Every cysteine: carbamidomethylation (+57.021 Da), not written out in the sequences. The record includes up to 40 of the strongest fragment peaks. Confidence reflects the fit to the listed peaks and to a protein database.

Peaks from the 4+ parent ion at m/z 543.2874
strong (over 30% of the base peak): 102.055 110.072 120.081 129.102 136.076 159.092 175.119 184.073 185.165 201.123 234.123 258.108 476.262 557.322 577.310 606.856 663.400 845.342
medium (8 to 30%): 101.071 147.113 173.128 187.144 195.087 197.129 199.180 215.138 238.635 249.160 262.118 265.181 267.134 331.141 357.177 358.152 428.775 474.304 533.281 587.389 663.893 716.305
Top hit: no peptide assigned
Measured neutral mass: 2169.120 Da

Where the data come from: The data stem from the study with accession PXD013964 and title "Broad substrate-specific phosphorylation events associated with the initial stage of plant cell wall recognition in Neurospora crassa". The sample was sourced from Neurospora crassa. Digestion: trypsin. The experiment used Q Exactive as its mass spectrometer.